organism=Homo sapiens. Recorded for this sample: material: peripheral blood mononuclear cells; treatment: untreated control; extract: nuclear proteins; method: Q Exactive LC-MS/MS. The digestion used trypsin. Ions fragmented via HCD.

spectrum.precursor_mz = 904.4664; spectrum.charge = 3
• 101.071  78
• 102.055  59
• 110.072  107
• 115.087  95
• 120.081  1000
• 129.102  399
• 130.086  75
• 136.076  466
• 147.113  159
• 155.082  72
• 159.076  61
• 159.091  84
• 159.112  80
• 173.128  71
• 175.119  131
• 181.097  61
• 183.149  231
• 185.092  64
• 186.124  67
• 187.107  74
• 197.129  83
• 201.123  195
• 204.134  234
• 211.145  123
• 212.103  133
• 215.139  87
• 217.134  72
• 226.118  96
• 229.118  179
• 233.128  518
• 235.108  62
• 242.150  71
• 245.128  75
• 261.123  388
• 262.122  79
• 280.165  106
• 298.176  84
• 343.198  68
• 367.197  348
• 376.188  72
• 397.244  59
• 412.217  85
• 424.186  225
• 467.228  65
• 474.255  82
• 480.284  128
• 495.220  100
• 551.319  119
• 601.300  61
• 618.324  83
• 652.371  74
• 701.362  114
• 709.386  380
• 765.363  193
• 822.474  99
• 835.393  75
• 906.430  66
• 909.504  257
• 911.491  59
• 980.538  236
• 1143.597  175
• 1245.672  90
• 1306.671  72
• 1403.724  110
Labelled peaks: 120.081 -> imm. F, 233.128 -> internal-PY-28, 136.076 -> imm. Y, 129.102 -> y1-18, 261.123 -> internal-PY, 709.386 -> y7, 367.197 -> y3, 909.504 -> y9, 980.538 -> y10, 204.134 -> y2, 183.149 -> internal-PL-28, 424.186 -> internal-PYY, 201.123 -> a2, 765.363 -> b6, 229.118 -> b2, 1143.597 -> y11, 147.113 -> y1, 480.284 -> y4, 211.145 -> internal-PL, 551.319 -> y5, 701.362 -> b6-64, 1403.724 -> y13, 280.165 -> internal-PLS-18, 495.220 -> internal-PYYA, 822.474 -> y8, 298.176 -> internal-PLS, 618.324 -> b5, 130.086 -> y1-17, 245.128 -> internal-FP, 652.371 -> y6, 187.107 -> y2-17, 217.134 -> internal-FP-28, 1306.671 -> y12, 376.188 -> b3, 343.198 -> internal-LGTA, 186.124 -> y2-18, 235.108 -> internal-YA, 159.076 -> internal-AS, 601.300 -> b5-17, 397.244 -> internal-PLSV
Sequences that fit:
- LDFNKM[Oxidation]PLSVFPYYASLGTALYGK	0.99
Modifications: oxidation on M6
Chemical formula: C129H191N27O35S
Theoretical neutral mass: 2710.3717 Da
Precursor error: +2.1 ppm
Matched intensity: 79%
Source protein: Protein mono-ADP-ribosyltransferase PARP14 (PARP14, Q460N5)
Protein positions: 288-311
Species: Homo sapiens
Observed mass: 2710.377 Da